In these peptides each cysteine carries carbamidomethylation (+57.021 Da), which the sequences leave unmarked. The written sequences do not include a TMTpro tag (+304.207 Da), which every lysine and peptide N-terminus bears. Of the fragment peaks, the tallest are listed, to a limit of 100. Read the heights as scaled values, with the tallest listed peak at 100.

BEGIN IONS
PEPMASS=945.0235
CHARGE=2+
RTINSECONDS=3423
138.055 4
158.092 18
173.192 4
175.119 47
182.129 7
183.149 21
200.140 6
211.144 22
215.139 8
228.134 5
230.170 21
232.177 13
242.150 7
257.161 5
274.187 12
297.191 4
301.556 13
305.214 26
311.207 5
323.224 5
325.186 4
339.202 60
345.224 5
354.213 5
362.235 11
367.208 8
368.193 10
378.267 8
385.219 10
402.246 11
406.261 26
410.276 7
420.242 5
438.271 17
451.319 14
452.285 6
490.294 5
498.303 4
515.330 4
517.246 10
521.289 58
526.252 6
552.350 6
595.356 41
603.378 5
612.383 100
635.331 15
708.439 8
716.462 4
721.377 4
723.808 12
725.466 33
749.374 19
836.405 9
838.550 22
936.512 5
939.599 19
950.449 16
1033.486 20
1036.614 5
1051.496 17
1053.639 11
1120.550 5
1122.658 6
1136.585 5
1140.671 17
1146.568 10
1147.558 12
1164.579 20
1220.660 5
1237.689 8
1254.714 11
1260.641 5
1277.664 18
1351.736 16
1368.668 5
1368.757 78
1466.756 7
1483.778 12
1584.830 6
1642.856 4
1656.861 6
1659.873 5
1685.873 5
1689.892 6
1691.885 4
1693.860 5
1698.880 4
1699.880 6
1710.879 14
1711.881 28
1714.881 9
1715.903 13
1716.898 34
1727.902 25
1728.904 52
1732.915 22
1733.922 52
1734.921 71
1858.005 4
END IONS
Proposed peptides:
1) TDNNSNTLLPLQVR (prob. 99%)
Modified residues: only the fixed ones
Calculated mass: 1888.0339 Da
Share of listed intensity explained: 62%
Source protein: Cytoplasmic polyadenylation element binding protein 2 (Cpeb2, A0ABK0LST5)
Protein's organism: Rattus norvegicus
Measured neutral mass: 1888.032 Da
Residues whose order the peaks leave open: none
Matched peaks: y5 = 612.383; y12 = 1368.757; internal-PLQ = 339.202; b2 = 521.289; y1 = 175.119; y5-NH3 = 595.356; y6 = 725.466; cleaved tag = 305.214; b1 = 406.261; internal-LP = 211.144; y7 = 838.550; internal-LP-CO = 183.149; b7-H2O = 1033.486; b8 = 1164.579; y8 = 939.599; b4 = 749.374; b9 = 1277.664; y1-NH3 = 158.092; b7 = 1051.496; y10 = 1140.671; internal-PLQV = 438.271; b6 = 950.449; y12-NH3 = 1351.736; b3 = 635.331; y2 = 274.187; b8-NH3 = 1147.558; y13 = 1483.778; y9 = 1053.639; y11 = 1254.714; y3 = 402.246; b8-H2O = 1146.568; y3-NH3 = 385.219; b5 = 836.405; y11-NH3 = 1237.689; a1 = 378.267; y6-NH3 = 708.439; internal-TL = 215.139; internal-LQ = 242.150; y13-NH3 = 1466.756; internal-LPLQ = 452.285; internal-QV-CO = 200.140; y10-H2O = 1122.658; y2-NH3 = 257.161; a8 = 1136.585; b9-NH3 = 1260.641; internal-QV = 228.134; y9-NH3 = 1036.614; precursor-NH3++ = 936.512; y4 = 515.330; y4-NH3 = 498.303; a4 = 721.377

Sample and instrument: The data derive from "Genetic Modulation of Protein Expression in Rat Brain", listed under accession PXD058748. The sample comes from Rattus norvegicus. Experimental condition: material: whole brain. Cleaved with trypsin. Measured on Orbitrap Fusion (HCD).